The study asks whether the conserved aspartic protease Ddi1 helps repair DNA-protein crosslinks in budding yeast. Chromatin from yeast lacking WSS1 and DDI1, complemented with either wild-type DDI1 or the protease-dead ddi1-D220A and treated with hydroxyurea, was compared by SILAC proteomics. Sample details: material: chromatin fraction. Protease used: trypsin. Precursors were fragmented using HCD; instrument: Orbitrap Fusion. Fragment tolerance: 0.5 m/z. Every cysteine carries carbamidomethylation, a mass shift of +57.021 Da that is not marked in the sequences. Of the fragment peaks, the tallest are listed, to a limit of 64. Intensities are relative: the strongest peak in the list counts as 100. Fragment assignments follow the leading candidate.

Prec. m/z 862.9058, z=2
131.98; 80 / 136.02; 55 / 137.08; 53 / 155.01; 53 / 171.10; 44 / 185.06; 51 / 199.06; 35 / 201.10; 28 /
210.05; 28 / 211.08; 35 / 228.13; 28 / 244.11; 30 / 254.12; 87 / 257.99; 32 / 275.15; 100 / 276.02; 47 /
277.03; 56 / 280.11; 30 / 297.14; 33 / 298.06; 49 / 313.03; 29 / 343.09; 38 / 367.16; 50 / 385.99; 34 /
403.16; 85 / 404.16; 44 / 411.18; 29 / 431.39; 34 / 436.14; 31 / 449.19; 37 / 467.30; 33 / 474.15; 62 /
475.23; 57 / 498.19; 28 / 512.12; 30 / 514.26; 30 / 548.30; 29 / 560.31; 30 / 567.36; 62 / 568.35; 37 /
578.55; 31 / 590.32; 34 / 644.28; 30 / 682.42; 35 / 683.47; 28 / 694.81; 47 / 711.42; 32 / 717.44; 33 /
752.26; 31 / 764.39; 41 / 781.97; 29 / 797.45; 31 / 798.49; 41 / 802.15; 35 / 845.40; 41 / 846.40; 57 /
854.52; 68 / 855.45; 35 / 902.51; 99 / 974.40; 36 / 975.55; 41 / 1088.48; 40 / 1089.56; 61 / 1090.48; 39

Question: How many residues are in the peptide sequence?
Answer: 14 amino acid residues.

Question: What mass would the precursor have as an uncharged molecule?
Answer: That works out to 1723.797 Da: (m/z − 1.00728) × 2.

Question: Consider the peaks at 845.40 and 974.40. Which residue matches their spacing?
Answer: gap=129.00; residue=glutamate (E); residue mass=129.04

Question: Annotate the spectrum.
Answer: y1 +K[+8.0142] at 155.01 | y2 +V at 254.12 | y3 +I at 367.16 | y5 +SL at 567.36 | y6 +D at 682.42 | y7 +Y at 845.40 | y8 +E at 974.40 | y9 +N at 1088.48 | b2 +NC at 275.15 | b3 +Q at 403.16 | b4 +A at 474.15 | b2-NH3 at 257.99 | imm Y at 136.02

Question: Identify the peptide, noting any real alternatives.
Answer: NCQAYNEYDSLIVK[+8.0142]
Chance of being right: 99%

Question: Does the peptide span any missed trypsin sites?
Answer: No.

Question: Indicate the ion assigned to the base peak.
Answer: The ion observed at m/z 275.15 is b2. It represents the first 2 residues (NC), charge 1+.

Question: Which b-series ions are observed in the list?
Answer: b2, b3 and b4.